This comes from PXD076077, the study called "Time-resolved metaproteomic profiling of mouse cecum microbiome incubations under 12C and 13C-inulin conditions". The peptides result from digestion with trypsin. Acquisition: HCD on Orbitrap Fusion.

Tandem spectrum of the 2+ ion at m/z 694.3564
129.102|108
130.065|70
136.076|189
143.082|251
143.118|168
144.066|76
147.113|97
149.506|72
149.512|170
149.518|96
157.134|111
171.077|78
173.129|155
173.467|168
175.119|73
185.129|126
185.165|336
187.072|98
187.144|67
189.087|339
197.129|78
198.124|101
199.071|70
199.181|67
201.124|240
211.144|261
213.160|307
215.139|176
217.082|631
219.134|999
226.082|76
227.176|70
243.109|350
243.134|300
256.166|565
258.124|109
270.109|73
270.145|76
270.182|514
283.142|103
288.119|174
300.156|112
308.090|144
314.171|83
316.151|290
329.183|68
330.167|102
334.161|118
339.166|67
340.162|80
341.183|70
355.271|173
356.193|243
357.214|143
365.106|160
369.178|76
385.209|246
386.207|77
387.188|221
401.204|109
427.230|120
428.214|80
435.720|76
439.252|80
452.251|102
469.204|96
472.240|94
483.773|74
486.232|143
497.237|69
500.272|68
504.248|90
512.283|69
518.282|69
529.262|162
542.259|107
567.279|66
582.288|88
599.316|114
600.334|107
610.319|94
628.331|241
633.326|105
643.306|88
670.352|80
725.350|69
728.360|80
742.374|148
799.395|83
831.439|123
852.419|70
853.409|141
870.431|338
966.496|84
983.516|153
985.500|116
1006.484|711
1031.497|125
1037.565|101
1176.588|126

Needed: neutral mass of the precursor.
Mass (neutral) 1386.698 Da, computed as (m/z − 1.00728) × 2.

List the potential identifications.
AALESGVNQLADTV
Conf.: confident, 99%

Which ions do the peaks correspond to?
219.134: y2
334.161: y3
518.282: y5
143.082: b2
256.166: b3
385.209: b4
472.240: b5
529.262: b6
628.331: b7
742.374: b8
870.431: b9
983.516: b10
201.124: y2-H2O
316.151: y3-H2O
387.188: y4-H2O
500.272: y5-H2O
985.500: y10-H2O
610.319: b7-H2O
725.350: b8-NH3
852.419: b9-H2O
853.409: b9-NH3
966.496: b10-NH3
357.214: a4
600.334: a7
270.109: int. ADT-H2O
288.119: int. ADT
300.156: int. LAD
314.171: int. ALE
330.167: int. LES
356.193: int. NQL
401.204: int. ALES
427.230: int. NQLA
428.214: int. QLAD